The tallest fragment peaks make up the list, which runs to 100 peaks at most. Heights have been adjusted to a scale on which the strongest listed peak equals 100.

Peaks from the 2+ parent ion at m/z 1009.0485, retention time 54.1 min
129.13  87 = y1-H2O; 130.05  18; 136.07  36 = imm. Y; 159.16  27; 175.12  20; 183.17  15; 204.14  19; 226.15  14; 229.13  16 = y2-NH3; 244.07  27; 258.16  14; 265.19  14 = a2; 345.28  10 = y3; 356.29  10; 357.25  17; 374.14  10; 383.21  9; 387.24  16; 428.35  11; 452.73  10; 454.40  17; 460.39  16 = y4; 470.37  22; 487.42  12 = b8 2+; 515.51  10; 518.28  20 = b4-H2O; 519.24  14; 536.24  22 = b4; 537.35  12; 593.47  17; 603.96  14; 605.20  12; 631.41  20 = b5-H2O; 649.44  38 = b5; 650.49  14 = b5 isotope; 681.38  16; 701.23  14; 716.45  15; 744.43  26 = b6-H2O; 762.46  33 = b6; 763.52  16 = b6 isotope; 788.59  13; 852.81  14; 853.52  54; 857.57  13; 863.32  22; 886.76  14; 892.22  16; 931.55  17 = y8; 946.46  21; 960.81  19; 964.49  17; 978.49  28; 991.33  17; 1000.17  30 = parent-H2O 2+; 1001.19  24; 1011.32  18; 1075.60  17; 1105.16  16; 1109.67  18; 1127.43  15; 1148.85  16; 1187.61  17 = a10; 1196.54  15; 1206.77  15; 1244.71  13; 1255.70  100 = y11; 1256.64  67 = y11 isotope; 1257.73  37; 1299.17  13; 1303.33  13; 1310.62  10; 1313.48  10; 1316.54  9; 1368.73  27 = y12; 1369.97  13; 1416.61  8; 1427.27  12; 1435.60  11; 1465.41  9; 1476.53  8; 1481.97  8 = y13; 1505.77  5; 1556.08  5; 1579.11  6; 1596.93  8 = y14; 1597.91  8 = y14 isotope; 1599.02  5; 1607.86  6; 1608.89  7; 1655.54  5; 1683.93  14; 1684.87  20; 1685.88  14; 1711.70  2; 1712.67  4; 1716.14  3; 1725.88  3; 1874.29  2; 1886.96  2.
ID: EYKDIIPNIEKVDDVVK (prob. 0.99)
Monoisotopic mass: 2016.0779 Da | Error: +2.2 ppm | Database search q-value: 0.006 | Protein match: Small ribosomal subunit protein uS15m (Mrps15, Q9DC71) | Protein positions: 75-91 | Observed mass: 2016.082 Da

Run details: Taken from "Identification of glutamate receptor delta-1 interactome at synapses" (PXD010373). Material from Mus musculus was analysed. Enzyme: trypsin. Instrument: Orbitrap Fusion Lumos (fragmentation by HCD). Fragments were measured at unit resolution, so match them within 0.5 m/z.